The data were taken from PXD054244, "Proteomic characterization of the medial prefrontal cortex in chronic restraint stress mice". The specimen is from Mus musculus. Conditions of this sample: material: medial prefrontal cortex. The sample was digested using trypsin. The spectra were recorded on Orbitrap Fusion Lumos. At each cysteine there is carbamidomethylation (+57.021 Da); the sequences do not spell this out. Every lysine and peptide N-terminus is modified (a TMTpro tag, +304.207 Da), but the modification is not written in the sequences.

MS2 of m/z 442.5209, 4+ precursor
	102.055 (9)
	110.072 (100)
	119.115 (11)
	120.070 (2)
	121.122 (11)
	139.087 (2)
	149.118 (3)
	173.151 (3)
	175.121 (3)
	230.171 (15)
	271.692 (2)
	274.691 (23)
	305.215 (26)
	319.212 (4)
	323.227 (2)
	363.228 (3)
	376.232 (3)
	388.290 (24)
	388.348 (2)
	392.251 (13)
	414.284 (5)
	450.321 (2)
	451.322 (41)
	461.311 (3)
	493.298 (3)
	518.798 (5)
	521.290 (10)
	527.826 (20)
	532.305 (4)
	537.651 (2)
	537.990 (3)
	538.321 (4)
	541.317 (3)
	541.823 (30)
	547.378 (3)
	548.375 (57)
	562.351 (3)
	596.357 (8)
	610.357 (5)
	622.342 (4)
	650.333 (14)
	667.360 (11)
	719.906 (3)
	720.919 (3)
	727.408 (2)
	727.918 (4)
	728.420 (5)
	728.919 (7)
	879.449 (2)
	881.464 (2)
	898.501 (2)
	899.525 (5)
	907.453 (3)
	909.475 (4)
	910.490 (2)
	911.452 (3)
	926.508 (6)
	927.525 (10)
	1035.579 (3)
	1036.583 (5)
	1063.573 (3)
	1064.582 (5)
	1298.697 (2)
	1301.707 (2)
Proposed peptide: SEEKHPK (firm)
Theoretical neutral mass: 1766.0508 Da
Error: +2.1 ppm
Explained intensity: 58%
Backbone bonds with an ion: 6 of 6
Measured neutral mass: 1766.054 Da
Residues the ladder does not order: none
Peak labels: immonium H 110.072, y2+ 548.375, y1+ 451.322, b4++ 541.823, cleaved tag 305.215, y2++ 274.691, b3+ 650.333, b1+ 392.251, b2+ 521.290, immonium E 102.055, b5++ 610.357, a3+ 622.342, a2+ 493.298, int(EK) 562.351